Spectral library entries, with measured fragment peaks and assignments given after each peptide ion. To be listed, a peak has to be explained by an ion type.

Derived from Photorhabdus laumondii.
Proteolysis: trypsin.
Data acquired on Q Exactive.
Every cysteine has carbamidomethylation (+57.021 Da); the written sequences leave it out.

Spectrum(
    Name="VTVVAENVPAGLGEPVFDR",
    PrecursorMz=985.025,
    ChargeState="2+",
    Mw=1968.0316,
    ms2=[(171.113,1.4,"VA internal"),(173.129,1.7,"a2"),(175.119,6.9,"y1"),(183.113,3.5,"b2-H2O"),(199.144,1.1,"VV internal"),(201.087,1.1,"AE internal"),(201.123,4.7,"b2"),(244.093,1.2,"EN internal"),(270.180,1.2,"VVA internal"),(282.181,15.7,"b3-H2O"),(290.146,1.8,"y2"),(300.156,2.3,"VAE internal"),(300.192,7.8,"b3"),(315.131,3.3,"AEN internal"),(343.162,1.4,"ENV internal"),(371.229,4.3,"TVVA internal"),(371.267,2.2,"a4"),(383.192,1.1,"GEPV internal"),(396.228,1.2,"PAGLG internal"),(399.264,5.3,"b4"),(414.197,6.9,"VAEN internal"),(437.214,2.6,"y3"),(452.287,2.9,"b5-H2O"),(470.297,2.7,"b5"),(525.268,2.6,"PAGLGE internal"),(579.296,2.6,"y11^2"),(581.330,2.9,"b6-H2O"),(599.343,2.9,"b6"),(616.312,1.1,"y5-NH3"),(633.336,15.8,"y5"),(685.388,1.5,"a7"),(695.373,8.6,"b7-H2O"),(696.365,6.6,"b7-H2O 13C"),(713.383,9.2,"b7"),(762.378,1.5,"y6"),(794.443,3.7,"b8-H2O"),(795.427,3.8,"b8-NH3"),(812.452,12.6,"b8"),(819.400,9.0,"y7"),(932.486,1.8,"y8"),(989.505,5.5,"y9"),(1060.543,3.0,"y10"),(1139.585,2.3,"y11-H2O"),(1140.578,2.8,"y11-NH3"),(1157.596,100.0,"y11"),(1256.665,7.6,"y12"),(1370.708,9.3,"y13"),(1482.729,1.3,"y14-NH3"),(1499.751,7.4,"y14"),(1553.774,1.2,"y15-NH3"),(1570.790,9.7,"y15"),(1669.865,1.9,"y16")]
)
Confidence: 99%

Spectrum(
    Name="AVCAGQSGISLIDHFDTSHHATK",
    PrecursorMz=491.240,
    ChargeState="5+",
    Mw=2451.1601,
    ms2=[(171.113,32.3,"b2"),(173.129,71.4,"IS-CO internal"),(186.088,8.9,"GQ internal"),(201.124,27.6,"IS internal"),(204.080,23.2,"CA-CO internal"),(209.103,7.7,"HA internal"),(225.099,4.3,"SH internal"),(228.632,4.8,"y4^2"),(230.150,5.2,"y2-H2O"),(232.075,22.1,"CA internal"),(240.134,12.0,"SGI-H2O internal"),(248.161,12.9,"y2"),(253.093,15.0,"DH internal"),(258.145,6.6,"SGI internal"),(289.096,12.9,"CAG internal"),(297.160,8.9,"y5^2"),(319.198,17.6,"y3"),(331.144,27.1,"b3"),(366.179,8.3,"IDH internal"),(391.202,10.9,"y7^2"),(394.190,4.7,"y10^3"),(400.161,5.6,"DHF internal"),(402.181,14.4,"b4"),(417.155,9.0,"CAGQ internal"),(431.209,5.0,"a5"),(432.530,5.9,"y11^3"),(438.245,4.5,"y4-H2O"),(456.257,21.4,"y4"),(459.206,13.6,"b5"),(470.225,22.7,"y12^3"),(507.924,7.9,"y13^3"),(515.189,3.7,"DHFD internal"),(522.251,6.6,"y9^2"),(536.931,39.9,"y14^3"),(581.770,4.7,"y10-H2O^2"),(582.274,4.8,"y10-H2O^2 13C"),(587.261,9.0,"b6"),(590.779,38.0,"y10^2"),(593.316,8.3,"y5"),(639.288,12.6,"y11-H2O^2"),(648.292,47.0,"y11^2"),(680.348,6.8,"y6"),(695.829,14.4,"y12-H2O^2"),(704.835,63.8,"y12^2"),(731.313,8.0,"b8"),(732.329,6.0,"b8 13C"),(752.370,4.1,"y13-H2O^2"),(761.377,28.2,"y13^2"),(781.396,13.5,"y7"),(795.887,17.2,"y14-H2O^2"),(804.893,100.0,"y14^2"),(861.430,5.3,"y15^2"),(889.946,6.5,"y16^2"),(890.443,7.8,"y16^2 13C"),(896.420,20.0,"y8"),(1043.493,22.9,"y9"),(1153.529,4.9,"b22^2"),(1180.557,5.9,"y10"),(1295.580,6.7,"y11")]
)
Confidence: 99%

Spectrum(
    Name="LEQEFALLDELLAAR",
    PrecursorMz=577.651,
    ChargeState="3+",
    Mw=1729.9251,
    ms2=[(120.081,16.5,"Imm-F"),(157.134,4.9,"AL-CO internal"),(158.093,5.3,"y1-NH3"),(175.119,27.1,"y1"),(185.129,5.4,"AL internal"),(199.181,10.4,"LL-CO internal"),(201.124,5.6,"LD-CO internal"),(215.139,12.9,"a2"),(217.082,5.5,"DE-CO internal"),(219.113,3.3,"FA internal"),(227.176,6.7,"LL internal"),(229.120,11.9,"LD internal"),(240.098,6.6,"EQ-H2O internal"),(243.134,13.7,"b2"),(245.077,23.4,"DE internal"),(246.157,20.7,"y2"),(258.109,11.9,"EQ internal"),(277.119,1.8,"EF internal"),(298.213,1.8,"ALL internal"),(300.166,5.0,"y3-NH3"),(317.194,54.9,"y3"),(332.198,4.7,"FAL internal"),(340.149,1.8,"LDE-H2O internal"),(342.204,6.1,"LLD internal"),(348.155,6.5,"EFA internal"),(353.181,1.9,"b3-H2O"),(358.162,15.0,"LDE internal"),(369.142,4.3,"EQE-H2O internal"),(371.193,9.1,"b3"),(387.155,4.8,"EQE internal"),(405.178,5.6,"QEF internal"),(413.248,4.2,"y4-NH3"),(430.278,87.8,"y4"),(461.239,6.8,"EFAL internal"),(471.246,5.5,"LLDE internal"),(476.213,4.3,"QEFA internal"),(500.237,8.6,"b4"),(543.362,48.7,"y5"),(647.307,8.1,"b5"),(654.397,5.6,"y6-H2O"),(672.406,41.3,"y6"),(690.348,3.7,"a6"),(700.332,4.0,"b6-H2O"),(701.319,5.2,"b6-NH3"),(718.342,34.2,"b6"),(769.423,6.8,"y7-H2O"),(787.431,100.0,"y7"),(813.412,4.5,"b7-H2O"),(831.425,22.3,"b7"),(882.504,3.4,"y8-H2O"),(900.515,30.6,"y8"),(944.511,3.9,"b8"),(1013.598,4.2,"y9"),(1084.637,1.7,"y10"),(1188.579,4.4,"b10"),(1231.717,1.8,"y11")]
)
Confidence: 99%

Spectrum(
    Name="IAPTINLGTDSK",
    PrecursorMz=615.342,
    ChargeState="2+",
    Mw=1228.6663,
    ms2=[(86.097,50.0,"Imm-L/I"),(129.103,9.3,"y1-H2O"),(130.086,2.5,"y1-NH3"),(147.113,5.3,"y1"),(157.134,34.4,"a2"),(171.113,21.1,"LG internal"),(181.097,12.9,"PT-H2O internal"),(185.129,19.6,"b2"),(199.108,31.4,"PT internal"),(200.139,1.8,"IN-CO internal"),(216.135,3.6,"y2-H2O"),(228.135,3.2,"IN internal"),(234.145,30.4,"y2"),(294.182,7.8,"PTI-H2O internal"),(312.192,4.0,"PTI internal"),(329.182,1.1,"TIN internal"),(349.172,4.1,"y3"),(365.218,2.7,"b4-H2O"),(426.235,8.5,"PTIN internal"),(450.220,3.0,"y4"),(489.231,3.0,"y5-H2O"),(507.242,20.9,"y5"),(514.278,7.0,"y10-H2O^2"),(514.773,4.9,"y10-H2O^2 13C"),(523.281,100.0,"y10^2"),(539.323,5.3,"PTINL internal"),(558.798,3.4,"y11^2"),(620.326,12.6,"y6"),(716.360,1.0,"y7-H2O"),(717.342,3.2,"y7-NH3"),(734.369,31.6,"y7"),(847.454,34.1,"y8"),(930.485,3.4,"y9-H2O"),(948.501,29.9,"y9"),(1027.549,3.7,"y10-H2O"),(1028.535,2.4,"y10-NH3"),(1045.554,32.7,"y10")]
)
Confidence: 99%